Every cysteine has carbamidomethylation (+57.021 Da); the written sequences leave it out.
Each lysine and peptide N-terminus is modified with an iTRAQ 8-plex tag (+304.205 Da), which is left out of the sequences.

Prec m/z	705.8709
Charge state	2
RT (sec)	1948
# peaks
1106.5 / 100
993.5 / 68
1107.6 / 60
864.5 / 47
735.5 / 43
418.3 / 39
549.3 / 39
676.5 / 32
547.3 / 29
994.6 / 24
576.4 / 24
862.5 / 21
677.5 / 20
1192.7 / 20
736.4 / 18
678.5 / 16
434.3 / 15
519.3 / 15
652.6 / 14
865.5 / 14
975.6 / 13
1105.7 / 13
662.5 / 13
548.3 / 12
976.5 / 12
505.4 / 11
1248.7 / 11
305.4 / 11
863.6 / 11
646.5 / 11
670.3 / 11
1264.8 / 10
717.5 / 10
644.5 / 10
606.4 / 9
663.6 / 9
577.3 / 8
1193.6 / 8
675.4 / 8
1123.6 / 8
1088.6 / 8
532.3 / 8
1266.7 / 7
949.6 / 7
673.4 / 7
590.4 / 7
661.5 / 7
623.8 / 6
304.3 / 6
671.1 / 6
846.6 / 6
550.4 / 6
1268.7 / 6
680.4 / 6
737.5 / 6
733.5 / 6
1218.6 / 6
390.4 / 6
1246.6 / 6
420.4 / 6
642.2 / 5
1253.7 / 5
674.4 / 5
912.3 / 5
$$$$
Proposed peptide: LEEGESSSLR - 0.99
Elemental formula: C51[13C]7H99N16[15N]O23; Explained intensity: 45%; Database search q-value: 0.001
Explained peaks:
a1: 390.4
b1: 418.3
a2: 519.3
y5-NH3: 532.3
b2: 547.3
b2 isotope: 548.3
y5: 549.3
y5 isotope: 550.4
b3: 676.5
b4: 733.5
y7: 735.5
y7 isotope: 736.4
b5: 862.5
b5 isotope: 863.6
y8: 864.5
y8 isotope: 865.5
b6: 949.6
y9: 993.5
y9 isotope: 994.6
b8: 1123.6
b9-H2O: 1218.6

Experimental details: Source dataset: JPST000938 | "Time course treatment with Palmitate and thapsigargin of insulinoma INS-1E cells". Origin (species): Rattus rattus. Sample details: material: INS-1E insulinoma cells; strain: INS-1E. Enzyme: trypsin. MS/MS on LTQ Orbitrap Velos, fragmentation by CID. Fragment m/z values are accurate only to about 0.5.